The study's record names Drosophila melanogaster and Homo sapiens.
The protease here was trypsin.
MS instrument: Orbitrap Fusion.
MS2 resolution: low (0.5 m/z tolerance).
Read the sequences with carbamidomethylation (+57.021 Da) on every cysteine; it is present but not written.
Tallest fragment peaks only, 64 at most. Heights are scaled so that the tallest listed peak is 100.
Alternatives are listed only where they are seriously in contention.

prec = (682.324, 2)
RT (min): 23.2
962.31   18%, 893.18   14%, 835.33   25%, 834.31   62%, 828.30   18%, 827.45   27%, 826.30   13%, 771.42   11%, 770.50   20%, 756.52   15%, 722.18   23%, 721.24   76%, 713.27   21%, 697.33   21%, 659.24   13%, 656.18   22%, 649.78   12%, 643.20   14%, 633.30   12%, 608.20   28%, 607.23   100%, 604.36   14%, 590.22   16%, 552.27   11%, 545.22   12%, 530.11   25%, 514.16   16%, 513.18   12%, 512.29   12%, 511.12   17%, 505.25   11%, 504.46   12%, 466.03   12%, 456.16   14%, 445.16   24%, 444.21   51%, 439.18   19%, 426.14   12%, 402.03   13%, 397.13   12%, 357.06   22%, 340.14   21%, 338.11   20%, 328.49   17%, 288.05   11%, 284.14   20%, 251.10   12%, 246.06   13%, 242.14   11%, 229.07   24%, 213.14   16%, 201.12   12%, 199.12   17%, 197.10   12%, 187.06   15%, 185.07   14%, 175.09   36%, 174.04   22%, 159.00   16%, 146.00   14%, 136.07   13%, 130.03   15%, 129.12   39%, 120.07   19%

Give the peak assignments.
m/z 175.09: y1+
m/z 338.11: y2+
m/z 439.18: y3+
m/z 607.23: y5+
m/z 721.24: y6+
m/z 834.31: y7+
m/z 962.31: y8+
m/z 174.04: b1+
m/z 288.05: b2+
m/z 402.03: b3+
m/z 530.11: b4+
m/z 643.20: b5+
m/z 590.22: y5-NH3+
m/z 513.18: b4-NH3+
m/z 146.00: a1+
m/z 136.07: imm(Y)
m/z 608.20: y5+ 13C
m/z 722.18: y6+ 13C
m/z 835.33: y7+ 13C

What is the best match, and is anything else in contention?
[Acetyl]-MNNQLNPATYR
Confidence in the match: 99%

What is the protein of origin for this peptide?
LD15904p (pzg, Q9VP57, Drosophila melanogaster), residues 1 to 11.

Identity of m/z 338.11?
The signal at m/z 338.11 corresponds to y2+, namely the last 2 residues (YR), charge 1+.